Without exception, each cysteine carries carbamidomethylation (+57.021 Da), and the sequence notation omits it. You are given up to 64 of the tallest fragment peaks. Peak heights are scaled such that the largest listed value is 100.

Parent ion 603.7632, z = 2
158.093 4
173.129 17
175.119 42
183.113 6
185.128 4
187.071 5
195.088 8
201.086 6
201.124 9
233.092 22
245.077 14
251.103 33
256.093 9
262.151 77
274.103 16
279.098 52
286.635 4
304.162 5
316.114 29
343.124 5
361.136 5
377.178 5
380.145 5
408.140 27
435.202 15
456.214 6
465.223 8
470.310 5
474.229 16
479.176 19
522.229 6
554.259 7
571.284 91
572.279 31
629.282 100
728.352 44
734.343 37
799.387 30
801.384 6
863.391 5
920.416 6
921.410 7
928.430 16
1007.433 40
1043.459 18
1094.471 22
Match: YDEAVGHMER (confidence 0.99)
Modified residues: none | Theoretical neutral mass: 1205.5135 Da | Precursor error: -1.4 ppm | Bonds covered: 8 of 9 | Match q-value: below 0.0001 | Measured neutral mass: 1205.512 Da
Ions assigned: 175.119 is y1, 304.162 is y2, 435.202 is y3, 629.282 is y5, 728.352 is y6, 799.387 is y7, 928.430 is y8, 1043.459 is y9, 522.229 is y9++, 279.098 is b2, 408.140 is b3, 479.176 is b4, 158.093 is y1-NH3, 251.103 is a2, 380.145 is a3, 195.088 is internal-GH, 201.086 is internal-EA, 245.077 is internal-DE, 316.114 is internal-DEA
Likely interfering peptide: ISSGEYPPDSR, charge 2, m/z 604.28; its peaks: 201.124 is b2, 262.151 is y2, 377.178 is y3, 474.229 is y4, 571.284 is y5, 734.343 is y6, 863.391 is y7, 920.416 is y8, 1094.471 is y10

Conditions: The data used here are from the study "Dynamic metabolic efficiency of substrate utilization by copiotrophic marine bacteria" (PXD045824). Species listed for the study: Alteromonas macleodii and Ruegeria pomeroyi DSS-3. Experimental condition: strain: DSS-3; material: cells; medium: acetate. Enzyme used for proteolysis: trypsin. Instrument used: Orbitrap Fusion.